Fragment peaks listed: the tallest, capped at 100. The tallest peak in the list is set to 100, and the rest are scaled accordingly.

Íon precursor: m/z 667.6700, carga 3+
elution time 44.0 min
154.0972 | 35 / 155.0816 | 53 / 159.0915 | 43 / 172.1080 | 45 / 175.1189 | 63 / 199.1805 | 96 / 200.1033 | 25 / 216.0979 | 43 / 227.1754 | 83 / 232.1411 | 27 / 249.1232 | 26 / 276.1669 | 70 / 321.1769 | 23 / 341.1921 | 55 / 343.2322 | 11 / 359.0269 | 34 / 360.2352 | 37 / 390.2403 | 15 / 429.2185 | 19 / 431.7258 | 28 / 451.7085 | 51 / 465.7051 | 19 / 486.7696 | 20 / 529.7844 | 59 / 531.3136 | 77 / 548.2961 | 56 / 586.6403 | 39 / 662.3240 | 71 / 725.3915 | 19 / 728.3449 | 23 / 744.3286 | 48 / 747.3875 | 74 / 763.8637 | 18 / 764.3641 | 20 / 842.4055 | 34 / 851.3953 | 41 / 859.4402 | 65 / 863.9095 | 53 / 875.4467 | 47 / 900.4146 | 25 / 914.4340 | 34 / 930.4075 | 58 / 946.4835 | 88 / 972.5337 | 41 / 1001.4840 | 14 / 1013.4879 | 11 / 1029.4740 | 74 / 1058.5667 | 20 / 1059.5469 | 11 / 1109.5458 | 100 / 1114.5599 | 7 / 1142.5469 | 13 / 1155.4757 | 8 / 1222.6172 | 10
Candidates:
1. SQQERDWVLNEFKHGK, fairly confident
PTMs: none | Monoisotopic mass: 1999.9864 Da | Cleavages seen: 6 of 15
Fragment annotation: y3 341.1921, y7 859.4402, y8 972.5337, y8++ 486.7696, b2 216.0979, b6 744.3286, b7 930.4075, b7++ 465.7051, b8 1029.4740, b9 1142.5469, y7-NH3 842.4055, a8 1001.4840, a9 1114.5599, imm(W) 159.0915

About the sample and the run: The sample material stems from Mus musculus. Nuclear extracts from 50 million cells, sonication and Benzonase digestion, overnight GFP-trap magnetic agarose immunoprecipitation, five washes. Proteins were subjected to digestion with trypsin. The measurements used Q Exactive HF-X as the mass spectrometer and HCD for fragmentation.